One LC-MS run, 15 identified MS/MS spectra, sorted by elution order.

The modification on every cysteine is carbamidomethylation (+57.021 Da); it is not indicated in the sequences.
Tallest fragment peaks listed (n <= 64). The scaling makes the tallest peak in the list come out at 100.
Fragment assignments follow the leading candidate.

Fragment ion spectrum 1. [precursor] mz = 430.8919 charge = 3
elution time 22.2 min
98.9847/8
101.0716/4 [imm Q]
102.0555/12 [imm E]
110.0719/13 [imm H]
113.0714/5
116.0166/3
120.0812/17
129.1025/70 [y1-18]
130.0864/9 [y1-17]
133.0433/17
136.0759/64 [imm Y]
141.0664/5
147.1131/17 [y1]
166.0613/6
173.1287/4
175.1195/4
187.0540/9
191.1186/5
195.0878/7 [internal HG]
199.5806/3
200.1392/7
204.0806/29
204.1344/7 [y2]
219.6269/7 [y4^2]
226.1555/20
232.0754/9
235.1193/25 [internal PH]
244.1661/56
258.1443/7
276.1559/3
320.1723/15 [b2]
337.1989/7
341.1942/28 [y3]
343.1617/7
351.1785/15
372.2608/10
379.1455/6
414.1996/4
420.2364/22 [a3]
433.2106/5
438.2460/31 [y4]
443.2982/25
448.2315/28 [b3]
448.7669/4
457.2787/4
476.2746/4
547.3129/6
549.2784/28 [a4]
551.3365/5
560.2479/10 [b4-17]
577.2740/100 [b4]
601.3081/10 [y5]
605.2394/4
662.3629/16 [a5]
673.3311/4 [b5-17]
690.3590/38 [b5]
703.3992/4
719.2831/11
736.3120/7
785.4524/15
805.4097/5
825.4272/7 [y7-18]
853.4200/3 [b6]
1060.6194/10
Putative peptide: RYQELYPHGK
Posterior probability: 0.99
Modifications: none
Theoretical neutral mass: 1289.6517 Da
Likely also present: CAFKDNLAKPK (3+, m/z 431.23): b2 232.0754, y2 244.1661, y3 372.2608, b3 379.1455, y4 443.2982, b6 736.3120, y7 785.4524, y9 1060.6194

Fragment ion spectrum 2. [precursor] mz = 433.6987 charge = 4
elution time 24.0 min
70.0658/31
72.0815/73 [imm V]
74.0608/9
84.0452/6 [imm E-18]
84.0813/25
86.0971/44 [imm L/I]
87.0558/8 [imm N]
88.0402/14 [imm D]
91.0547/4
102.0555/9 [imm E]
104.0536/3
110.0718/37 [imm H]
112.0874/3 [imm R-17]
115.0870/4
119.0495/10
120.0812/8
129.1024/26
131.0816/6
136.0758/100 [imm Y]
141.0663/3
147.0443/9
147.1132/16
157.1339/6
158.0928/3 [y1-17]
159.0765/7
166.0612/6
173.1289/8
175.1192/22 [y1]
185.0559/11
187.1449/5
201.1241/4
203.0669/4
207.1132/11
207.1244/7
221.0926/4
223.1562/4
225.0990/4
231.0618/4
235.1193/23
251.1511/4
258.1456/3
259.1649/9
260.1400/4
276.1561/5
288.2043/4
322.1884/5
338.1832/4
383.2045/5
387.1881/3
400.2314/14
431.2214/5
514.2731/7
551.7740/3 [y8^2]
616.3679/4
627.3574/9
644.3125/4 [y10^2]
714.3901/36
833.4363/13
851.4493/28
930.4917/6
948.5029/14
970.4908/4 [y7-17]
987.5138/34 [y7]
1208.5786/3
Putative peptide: VDDDNADYRELHNR
Posterior probability: 0.90
Modifications: none
Theoretical neutral mass: 1730.7608 Da
Likely also present: YGEPHSLNPQR (3+, m/z 433.22): b2 221.0926, y3 400.2314, y4 514.2731, y5 627.3574, y6 714.3901, y7 851.4493, y8 948.5029

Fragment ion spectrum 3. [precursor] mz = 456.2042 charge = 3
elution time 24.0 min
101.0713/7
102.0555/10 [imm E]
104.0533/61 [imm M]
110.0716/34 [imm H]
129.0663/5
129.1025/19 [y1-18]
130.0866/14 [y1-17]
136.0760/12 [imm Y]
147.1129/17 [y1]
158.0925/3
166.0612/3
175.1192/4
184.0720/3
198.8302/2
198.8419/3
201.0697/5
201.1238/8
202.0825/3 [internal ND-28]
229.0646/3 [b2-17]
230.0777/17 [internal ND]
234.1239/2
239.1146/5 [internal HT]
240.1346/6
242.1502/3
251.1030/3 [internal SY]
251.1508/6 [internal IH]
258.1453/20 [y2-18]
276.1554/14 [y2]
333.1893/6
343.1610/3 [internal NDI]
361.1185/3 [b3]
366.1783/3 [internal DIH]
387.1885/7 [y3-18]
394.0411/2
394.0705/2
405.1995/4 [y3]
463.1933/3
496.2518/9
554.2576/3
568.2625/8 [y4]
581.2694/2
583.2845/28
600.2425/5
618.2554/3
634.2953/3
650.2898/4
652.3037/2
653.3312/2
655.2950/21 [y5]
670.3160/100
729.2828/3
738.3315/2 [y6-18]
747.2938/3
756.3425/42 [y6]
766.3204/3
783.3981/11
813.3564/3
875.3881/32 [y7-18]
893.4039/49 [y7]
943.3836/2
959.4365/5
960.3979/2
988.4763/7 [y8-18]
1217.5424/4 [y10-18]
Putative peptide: MNDIHTSYEEK
Posterior probability: 0.99
Modifications: none
Theoretical neutral mass: 1365.5871 Da
Likely also present: GAISSYGTR (2+, m/z 456.23): b2 129.0663, y1 175.1192, b3 242.1502, y3 333.1893, y4 496.2518, y5 583.2845, y6 670.3160, y7 783.3981

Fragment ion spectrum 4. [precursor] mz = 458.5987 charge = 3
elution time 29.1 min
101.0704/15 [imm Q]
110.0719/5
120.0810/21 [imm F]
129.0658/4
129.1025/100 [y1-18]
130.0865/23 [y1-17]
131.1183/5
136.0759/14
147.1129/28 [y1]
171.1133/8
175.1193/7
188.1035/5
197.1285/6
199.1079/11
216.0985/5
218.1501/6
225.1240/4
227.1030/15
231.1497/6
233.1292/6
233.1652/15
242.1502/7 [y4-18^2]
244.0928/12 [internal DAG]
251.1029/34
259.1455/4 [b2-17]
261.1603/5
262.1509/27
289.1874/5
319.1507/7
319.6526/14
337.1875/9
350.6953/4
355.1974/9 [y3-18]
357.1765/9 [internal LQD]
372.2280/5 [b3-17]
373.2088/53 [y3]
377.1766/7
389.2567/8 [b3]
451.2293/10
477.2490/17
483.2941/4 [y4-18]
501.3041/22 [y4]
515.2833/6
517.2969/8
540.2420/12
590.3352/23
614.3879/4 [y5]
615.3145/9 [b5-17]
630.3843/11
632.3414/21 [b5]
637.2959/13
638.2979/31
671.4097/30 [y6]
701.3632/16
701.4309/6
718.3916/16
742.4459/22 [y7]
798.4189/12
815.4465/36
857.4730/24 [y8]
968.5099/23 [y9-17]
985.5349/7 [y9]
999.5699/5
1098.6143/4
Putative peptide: KFLQDAGLKPEK
Posterior probability: 0.99
Modifications: none
Theoretical neutral mass: 1372.7715 Da
Likely also present: TPQLGMAAK (2+, m/z 458.75): b2 199.1079, y2 218.1501, y3 289.1874, y5 477.2490, y6 590.3352, y7 718.3916, y8 815.4465

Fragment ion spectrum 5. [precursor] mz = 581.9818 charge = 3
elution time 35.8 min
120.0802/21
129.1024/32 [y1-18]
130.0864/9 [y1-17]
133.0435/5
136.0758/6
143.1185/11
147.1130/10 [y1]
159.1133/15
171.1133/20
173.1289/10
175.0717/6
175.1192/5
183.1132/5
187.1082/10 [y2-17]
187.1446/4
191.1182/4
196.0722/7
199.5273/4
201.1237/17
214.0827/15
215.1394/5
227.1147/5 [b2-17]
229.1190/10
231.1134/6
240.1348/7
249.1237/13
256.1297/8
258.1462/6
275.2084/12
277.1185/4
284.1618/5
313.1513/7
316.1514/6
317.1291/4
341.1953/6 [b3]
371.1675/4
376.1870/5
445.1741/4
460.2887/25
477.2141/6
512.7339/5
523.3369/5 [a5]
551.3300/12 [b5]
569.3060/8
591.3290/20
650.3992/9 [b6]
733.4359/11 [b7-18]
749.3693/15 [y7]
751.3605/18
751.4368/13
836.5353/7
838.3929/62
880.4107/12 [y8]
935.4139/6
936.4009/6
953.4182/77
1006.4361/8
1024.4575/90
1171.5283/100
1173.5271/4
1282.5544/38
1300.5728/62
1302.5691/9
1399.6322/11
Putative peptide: SRPPIVTIMGHVDHGK
Posterior probability: 0.90
Modifications: none
Theoretical neutral mass: 1742.9250 Da

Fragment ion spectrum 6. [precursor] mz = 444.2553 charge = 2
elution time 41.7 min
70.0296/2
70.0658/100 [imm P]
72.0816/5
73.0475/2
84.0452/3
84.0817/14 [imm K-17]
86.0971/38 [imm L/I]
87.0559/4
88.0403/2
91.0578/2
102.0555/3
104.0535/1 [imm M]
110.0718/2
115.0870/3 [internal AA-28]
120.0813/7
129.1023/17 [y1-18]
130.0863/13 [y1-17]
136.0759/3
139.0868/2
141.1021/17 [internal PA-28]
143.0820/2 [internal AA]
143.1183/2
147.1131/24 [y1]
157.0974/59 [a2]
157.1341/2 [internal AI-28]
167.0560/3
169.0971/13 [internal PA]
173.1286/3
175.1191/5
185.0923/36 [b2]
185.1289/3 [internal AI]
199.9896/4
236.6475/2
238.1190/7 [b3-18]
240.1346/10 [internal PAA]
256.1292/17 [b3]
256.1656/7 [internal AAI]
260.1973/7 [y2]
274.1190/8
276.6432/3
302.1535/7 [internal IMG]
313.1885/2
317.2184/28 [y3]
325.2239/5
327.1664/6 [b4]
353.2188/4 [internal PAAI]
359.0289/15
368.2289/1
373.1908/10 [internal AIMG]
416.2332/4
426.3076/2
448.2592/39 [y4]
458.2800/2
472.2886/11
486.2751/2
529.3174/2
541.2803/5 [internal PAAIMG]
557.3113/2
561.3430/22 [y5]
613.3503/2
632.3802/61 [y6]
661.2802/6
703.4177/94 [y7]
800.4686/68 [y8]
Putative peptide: SPAAIMGLK
Posterior probability: 0.99
Modifications: none
Theoretical neutral mass: 886.4946 Da

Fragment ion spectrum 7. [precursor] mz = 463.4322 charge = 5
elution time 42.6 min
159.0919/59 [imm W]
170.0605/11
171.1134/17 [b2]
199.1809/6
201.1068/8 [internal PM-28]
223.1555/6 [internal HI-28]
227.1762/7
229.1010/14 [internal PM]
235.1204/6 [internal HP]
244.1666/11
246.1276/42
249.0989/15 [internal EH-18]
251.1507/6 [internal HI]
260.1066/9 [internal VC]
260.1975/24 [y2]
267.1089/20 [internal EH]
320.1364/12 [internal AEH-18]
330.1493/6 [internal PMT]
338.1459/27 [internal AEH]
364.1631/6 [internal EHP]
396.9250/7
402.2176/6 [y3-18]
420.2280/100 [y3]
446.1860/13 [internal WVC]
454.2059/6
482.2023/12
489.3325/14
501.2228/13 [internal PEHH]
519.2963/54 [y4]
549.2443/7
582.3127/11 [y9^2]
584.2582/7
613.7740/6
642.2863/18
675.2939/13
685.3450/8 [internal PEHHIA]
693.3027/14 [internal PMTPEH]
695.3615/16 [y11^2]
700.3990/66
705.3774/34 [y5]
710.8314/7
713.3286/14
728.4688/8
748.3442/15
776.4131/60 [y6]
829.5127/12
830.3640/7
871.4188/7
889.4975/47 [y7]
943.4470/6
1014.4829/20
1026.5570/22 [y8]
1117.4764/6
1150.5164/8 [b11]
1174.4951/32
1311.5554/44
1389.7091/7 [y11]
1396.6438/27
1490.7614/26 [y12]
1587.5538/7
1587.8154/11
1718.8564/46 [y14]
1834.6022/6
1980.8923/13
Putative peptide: IGSAEHPMTPEHHIAWVCLK
Posterior probability: 0.99
Modifications: only the fixed ones
Theoretical neutral mass: 2312.1194 Da

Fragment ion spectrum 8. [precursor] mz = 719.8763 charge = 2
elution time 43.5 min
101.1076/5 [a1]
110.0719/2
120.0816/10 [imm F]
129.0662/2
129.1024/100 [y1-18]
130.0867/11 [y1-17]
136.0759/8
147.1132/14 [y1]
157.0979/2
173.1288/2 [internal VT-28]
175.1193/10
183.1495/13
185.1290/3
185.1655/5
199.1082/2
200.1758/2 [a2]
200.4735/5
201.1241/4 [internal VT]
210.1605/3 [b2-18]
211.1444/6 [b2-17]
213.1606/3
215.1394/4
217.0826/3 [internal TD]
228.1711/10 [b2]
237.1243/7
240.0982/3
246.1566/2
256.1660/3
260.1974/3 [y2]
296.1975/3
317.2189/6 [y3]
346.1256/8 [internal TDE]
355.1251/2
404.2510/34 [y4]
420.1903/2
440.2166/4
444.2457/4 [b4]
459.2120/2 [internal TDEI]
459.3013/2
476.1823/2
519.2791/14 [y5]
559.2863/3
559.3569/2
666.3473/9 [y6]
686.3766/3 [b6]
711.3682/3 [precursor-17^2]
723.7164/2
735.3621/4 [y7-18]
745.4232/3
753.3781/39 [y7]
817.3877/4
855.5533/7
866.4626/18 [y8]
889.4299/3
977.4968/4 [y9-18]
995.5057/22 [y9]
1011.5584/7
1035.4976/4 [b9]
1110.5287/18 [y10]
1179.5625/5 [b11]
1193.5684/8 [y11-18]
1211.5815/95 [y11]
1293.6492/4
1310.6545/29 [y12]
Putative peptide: KVTDEISFDSGLK
Posterior probability: 0.99
Modifications: none
Theoretical neutral mass: 1437.7351 Da

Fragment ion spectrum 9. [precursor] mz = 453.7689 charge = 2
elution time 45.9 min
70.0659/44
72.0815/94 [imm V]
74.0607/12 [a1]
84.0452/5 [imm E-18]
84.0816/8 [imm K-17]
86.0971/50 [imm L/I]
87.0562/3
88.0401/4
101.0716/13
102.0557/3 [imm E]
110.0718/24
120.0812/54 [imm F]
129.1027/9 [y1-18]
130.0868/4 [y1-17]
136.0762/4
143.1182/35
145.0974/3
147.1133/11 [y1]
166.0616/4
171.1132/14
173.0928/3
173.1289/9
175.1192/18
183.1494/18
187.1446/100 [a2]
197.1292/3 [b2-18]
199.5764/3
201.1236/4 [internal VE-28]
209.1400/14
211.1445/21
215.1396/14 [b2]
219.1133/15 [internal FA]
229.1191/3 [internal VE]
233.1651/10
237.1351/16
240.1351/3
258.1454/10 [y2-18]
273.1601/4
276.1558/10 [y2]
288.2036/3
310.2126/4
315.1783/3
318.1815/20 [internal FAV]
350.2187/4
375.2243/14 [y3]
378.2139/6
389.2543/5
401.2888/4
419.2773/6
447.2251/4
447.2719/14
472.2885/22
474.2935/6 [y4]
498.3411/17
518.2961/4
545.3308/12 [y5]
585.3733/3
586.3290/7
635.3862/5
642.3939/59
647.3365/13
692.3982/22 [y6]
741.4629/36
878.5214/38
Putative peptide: TLFAVVEK
Posterior probability: 0.99
Modifications: none
Theoretical neutral mass: 905.5222 Da
Likely also present: VAPLVHVGSPLIR (3+, m/z 453.28): b2 171.1132, y1 175.1192, y2 288.2036, y3 401.2888, y4 498.3411, y5 585.3733, y6 642.3939, y7 741.4629, y8 878.5214

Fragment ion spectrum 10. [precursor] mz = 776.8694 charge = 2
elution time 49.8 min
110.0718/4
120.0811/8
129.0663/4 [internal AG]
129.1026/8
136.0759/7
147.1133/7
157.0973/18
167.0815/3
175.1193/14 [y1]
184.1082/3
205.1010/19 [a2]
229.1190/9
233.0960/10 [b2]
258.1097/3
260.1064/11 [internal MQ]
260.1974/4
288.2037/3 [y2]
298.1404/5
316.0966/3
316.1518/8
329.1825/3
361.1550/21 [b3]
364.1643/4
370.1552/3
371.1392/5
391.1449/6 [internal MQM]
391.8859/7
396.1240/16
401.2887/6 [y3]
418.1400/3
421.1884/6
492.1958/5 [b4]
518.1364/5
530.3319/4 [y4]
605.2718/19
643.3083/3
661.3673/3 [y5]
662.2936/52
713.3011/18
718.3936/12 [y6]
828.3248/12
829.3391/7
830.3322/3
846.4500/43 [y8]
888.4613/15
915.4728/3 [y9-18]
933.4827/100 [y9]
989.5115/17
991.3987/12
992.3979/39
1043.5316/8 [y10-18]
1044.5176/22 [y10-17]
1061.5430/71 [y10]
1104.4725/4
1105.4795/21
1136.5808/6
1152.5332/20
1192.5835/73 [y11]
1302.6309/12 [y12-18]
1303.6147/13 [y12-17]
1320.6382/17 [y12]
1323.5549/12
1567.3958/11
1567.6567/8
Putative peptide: TMQMQSAGGMEILR
Posterior probability: 0.99
Modifications: none
Theoretical neutral mass: 1551.7208 Da

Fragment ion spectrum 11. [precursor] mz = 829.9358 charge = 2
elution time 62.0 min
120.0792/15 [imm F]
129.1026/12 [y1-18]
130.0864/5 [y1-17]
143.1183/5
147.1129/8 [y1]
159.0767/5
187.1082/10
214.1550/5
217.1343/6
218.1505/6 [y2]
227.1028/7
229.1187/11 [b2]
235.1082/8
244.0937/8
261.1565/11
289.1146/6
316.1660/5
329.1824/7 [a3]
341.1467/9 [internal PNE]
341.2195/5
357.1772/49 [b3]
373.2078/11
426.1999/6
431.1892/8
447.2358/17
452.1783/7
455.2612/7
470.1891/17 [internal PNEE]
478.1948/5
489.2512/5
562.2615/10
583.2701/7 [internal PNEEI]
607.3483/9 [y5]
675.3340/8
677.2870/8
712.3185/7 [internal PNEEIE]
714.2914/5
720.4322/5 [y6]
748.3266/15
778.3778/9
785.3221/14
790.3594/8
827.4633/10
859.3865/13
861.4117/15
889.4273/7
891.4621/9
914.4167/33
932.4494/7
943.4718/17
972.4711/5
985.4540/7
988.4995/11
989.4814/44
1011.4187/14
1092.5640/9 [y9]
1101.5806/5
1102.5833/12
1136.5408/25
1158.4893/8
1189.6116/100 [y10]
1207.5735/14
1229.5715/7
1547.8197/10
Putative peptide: LDQIPNEEIEFLAK
Posterior probability: 0.99
Modifications: none
Theoretical neutral mass: 1657.8563 Da
Likely also present: HSAMTADAPEFVQNVLGEM(ox)ALNK (3+, m/z 830.40): y2 261.1565, b7 714.2914, y7 778.3778, b8 785.3221, y8 891.4621, b10 1011.4187, b11 1158.4893

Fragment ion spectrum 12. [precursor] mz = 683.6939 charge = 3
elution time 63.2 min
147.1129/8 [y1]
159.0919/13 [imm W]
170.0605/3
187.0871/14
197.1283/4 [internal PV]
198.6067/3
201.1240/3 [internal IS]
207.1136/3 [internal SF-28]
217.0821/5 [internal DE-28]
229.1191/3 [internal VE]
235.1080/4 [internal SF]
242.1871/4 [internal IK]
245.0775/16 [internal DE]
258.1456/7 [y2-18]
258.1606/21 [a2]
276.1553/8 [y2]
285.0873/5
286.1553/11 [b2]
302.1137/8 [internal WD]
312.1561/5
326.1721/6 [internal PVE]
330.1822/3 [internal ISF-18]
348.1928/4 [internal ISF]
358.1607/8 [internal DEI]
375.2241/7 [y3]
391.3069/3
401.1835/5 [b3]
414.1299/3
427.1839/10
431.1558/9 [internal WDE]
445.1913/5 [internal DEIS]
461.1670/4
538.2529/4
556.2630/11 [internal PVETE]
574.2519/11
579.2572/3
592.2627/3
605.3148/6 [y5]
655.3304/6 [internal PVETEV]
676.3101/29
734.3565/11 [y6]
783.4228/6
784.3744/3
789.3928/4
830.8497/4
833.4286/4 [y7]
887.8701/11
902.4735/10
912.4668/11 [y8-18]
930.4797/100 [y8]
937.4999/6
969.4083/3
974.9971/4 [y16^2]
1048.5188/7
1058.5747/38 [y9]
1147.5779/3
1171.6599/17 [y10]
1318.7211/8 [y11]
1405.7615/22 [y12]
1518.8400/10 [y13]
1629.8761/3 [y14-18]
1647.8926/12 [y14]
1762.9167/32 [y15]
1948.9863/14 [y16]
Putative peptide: VWDEISFIKPVETEVEK at M+1
Posterior probability: 0.90
Modifications: none
Theoretical neutral mass: 2047.0514 Da

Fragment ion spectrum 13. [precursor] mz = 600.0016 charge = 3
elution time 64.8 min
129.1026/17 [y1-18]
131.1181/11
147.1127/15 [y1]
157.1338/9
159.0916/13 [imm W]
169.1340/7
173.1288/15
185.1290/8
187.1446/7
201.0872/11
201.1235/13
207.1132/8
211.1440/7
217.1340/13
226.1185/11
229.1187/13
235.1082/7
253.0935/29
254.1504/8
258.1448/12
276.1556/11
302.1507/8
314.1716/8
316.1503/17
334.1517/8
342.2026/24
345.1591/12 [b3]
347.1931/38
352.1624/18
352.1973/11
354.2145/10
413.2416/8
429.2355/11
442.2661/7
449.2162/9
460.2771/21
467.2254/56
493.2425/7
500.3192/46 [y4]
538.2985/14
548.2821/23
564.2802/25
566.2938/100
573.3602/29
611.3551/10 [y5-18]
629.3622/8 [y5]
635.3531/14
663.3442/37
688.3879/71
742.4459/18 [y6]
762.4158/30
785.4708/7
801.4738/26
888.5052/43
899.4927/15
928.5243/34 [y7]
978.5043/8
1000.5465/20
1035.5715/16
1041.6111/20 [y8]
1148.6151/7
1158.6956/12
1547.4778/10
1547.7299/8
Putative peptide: LCALAEVLWLEPQKK
Posterior probability: 0.98
Modifications: only the fixed ones
Theoretical neutral mass: 1796.9859 Da
Likely also present: TIHDVPVFSIDLIAEK (3+, m/z 599.67): y2 276.1556, y3 347.1931, b3 352.1973, y4 460.2771, b4 467.2254, b5 566.2938, y5 573.3602, b6 663.3442, y6 688.3879, b7 762.4158, y7 801.4738, y8 888.5052, y9 1035.5715

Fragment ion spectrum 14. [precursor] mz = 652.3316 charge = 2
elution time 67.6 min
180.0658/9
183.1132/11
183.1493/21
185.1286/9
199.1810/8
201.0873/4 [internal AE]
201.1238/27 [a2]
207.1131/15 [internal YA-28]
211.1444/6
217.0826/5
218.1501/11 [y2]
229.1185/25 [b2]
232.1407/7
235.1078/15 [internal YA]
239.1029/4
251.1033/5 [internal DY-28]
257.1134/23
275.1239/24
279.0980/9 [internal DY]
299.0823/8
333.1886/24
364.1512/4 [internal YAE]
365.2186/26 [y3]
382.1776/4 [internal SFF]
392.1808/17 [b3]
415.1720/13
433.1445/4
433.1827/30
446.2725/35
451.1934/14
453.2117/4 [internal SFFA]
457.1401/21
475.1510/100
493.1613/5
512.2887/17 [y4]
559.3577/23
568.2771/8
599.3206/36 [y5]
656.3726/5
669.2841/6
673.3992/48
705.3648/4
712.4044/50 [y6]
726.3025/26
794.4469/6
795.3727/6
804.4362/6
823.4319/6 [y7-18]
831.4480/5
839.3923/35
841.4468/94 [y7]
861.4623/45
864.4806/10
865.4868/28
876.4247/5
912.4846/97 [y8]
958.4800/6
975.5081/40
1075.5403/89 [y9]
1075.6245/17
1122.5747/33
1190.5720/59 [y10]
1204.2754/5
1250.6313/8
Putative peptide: LDYAELSFFAK
Posterior probability: 0.99
Modifications: none
Theoretical neutral mass: 1302.6496 Da

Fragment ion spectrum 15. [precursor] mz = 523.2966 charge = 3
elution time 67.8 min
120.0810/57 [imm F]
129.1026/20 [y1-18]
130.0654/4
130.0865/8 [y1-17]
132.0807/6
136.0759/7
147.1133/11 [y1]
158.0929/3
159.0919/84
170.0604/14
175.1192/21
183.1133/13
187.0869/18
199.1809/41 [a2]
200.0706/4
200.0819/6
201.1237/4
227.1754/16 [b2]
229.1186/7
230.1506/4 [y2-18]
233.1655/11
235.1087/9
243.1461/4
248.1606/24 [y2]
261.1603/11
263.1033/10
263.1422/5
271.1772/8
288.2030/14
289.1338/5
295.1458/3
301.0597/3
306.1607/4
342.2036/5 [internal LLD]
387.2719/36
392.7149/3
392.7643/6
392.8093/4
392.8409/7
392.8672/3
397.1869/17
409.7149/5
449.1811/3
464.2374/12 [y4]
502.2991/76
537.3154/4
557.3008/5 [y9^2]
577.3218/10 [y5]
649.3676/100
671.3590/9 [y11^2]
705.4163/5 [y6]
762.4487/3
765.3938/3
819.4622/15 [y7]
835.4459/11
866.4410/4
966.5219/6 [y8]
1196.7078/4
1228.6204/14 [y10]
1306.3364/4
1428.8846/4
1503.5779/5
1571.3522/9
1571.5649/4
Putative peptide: ILLDFFNKITDTK
Posterior probability: 0.99
Modifications: none
Theoretical neutral mass: 1566.8657 Da

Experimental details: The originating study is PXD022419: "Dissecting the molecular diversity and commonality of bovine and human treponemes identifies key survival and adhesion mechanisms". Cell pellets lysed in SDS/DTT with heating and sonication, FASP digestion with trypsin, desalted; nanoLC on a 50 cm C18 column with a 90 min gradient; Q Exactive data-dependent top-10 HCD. Sample conditions: organism: Treponema phagedenis; material: cell pellet. Digestion protease: trypsin. Data acquired on Q Exactive.